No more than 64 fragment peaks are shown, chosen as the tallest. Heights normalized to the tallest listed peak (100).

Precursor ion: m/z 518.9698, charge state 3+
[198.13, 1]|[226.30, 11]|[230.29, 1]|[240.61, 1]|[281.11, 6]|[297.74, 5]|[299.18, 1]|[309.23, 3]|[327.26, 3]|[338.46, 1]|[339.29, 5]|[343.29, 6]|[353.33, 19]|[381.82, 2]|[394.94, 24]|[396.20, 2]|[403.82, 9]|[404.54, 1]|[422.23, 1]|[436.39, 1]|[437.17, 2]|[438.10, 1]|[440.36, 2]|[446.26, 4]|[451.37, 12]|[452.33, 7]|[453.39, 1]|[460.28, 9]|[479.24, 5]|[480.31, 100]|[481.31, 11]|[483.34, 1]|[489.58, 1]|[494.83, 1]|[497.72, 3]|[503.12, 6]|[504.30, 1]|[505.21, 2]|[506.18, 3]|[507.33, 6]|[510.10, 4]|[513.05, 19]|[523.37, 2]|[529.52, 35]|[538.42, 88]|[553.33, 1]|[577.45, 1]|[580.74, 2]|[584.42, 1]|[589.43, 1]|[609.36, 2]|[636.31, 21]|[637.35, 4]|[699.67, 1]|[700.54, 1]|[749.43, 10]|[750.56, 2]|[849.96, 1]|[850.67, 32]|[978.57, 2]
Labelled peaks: {"636.31": "y5+", "749.43": "y6+ +I", "850.67": "y7+ +T", "978.57": "y8+ +Q", "538.42": "y9++ +P", "343.29": "b1+ +[+229.1629]-L", "480.31": "b2+ +H", "353.33": "b4++ +PQ", "403.82": "b5++ +T", "460.28": "b6++ +I", "580.74": "b8++ +IQ", "505.21": "y4-H2O+", "506.18": "y4-NH3+", "529.52": "y9-H2O++", "394.94": "b5-H2O++", "451.37": "b6-H2O++", "513.05": "precursor-H2O+++", "481.31": "b2+ 13C", "637.35": "y5+ 13C", "750.56": "y6+ 13C"}
Matches:
1) [+229.1629]-LHPQTIIQGYR 99%
PTMs: a TMT 6/10/11-plex tag on the N-terminus
Precursor mass error: -0.3 ppm
Backbone bonds with an ion: 7 of 10
Protein: CCT-beta (PAPYR_4665, A0ABQ8UPV6)
Location: 115-125
Measured neutral mass: 1553.888 Da
Order not fixed by the main ion series: I7-Q8, G9-R11

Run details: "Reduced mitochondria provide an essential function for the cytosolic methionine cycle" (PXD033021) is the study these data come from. organism=Paratrimastix pyriformis. The sample: material: cells; tmt channels: differential centrifugation subcellular fractions (LOPIT). Proteins were digested with trypsin. How were the spectra acquired? On Orbitrap Fusion, using CID. Fragment masses are of low resolution, good to about 0.5 m/z.